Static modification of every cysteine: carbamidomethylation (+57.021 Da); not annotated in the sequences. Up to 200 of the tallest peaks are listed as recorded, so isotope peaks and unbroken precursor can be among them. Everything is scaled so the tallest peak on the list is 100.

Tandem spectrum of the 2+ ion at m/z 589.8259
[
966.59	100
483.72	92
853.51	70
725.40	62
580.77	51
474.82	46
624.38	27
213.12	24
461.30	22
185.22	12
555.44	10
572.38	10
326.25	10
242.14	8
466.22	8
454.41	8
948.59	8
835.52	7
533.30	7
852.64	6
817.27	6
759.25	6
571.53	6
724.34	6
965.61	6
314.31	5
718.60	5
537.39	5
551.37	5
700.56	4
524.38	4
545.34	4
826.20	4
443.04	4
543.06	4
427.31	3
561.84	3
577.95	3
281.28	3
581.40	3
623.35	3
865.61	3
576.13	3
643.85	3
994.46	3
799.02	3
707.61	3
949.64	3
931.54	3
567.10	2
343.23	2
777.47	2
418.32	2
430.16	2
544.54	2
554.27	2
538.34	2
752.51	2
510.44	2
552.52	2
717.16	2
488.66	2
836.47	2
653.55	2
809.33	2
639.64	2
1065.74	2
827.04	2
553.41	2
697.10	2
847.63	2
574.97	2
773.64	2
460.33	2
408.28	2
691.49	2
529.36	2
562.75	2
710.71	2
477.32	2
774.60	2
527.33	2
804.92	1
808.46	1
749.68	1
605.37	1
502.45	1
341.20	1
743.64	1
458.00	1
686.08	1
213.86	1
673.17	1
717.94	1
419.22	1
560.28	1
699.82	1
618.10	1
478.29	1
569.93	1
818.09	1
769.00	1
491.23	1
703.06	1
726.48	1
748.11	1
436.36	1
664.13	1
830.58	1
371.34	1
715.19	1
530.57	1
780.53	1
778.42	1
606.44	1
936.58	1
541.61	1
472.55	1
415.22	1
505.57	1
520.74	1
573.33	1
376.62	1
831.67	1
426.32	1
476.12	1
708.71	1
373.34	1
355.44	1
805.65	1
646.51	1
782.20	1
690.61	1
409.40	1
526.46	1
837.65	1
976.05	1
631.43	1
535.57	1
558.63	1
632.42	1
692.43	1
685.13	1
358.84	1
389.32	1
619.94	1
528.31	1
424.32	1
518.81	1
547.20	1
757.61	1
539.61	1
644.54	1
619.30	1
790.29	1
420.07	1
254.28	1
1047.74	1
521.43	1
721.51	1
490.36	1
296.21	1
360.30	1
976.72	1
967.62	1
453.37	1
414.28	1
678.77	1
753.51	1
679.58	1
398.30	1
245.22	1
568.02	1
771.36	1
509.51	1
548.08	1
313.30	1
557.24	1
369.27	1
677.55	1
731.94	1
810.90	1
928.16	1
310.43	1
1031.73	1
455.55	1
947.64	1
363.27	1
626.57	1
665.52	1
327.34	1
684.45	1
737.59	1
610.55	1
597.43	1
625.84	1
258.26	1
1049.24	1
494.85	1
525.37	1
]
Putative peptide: LVIQTYFER(+10)
Confidence in the match: 99%
Calculated monoisotopic mass: 1177.6371 Da
Mass error: +0.1 ppm
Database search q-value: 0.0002
Order not fixed by the main ion series: L1-V2, E8-R9
Annotated peaks: 185.22 is y1 or a2 | 213.12 is b2 | 314.31 is y2 | 326.25 is b3 | 427.31 is y6^2 | 454.41 is b4 | 455.55 is b4 isotope | 461.30 is y3 | 474.82 is y7-18^2 | 483.72 is y7^2 | 537.39 is b5-18 | 555.44 is b5 | 580.77 is parent-18^2 | 624.38 is y4 | 700.56 is b6-18 | 718.60 is b6 | 725.40 is y5 | 726.48 is y5 isotope | 835.52 is y6-18 | 836.47 is y6-18 isotope | 853.51 is y6 | 865.61 is b7 | 948.59 is y7-18 | 949.64 is y7-18 isotope | 966.59 is y7 | 967.62 is y7 isotope

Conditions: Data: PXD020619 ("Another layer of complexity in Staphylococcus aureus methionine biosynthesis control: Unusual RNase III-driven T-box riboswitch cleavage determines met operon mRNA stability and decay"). This sample is of Staphylococcus aureus subsp. aureus str. Newman origin. Proteolysis was carried out with trypsin. The experiment used CID for fragmentation. Fragments were measured at unit resolution, so match them within 0.5 m/z.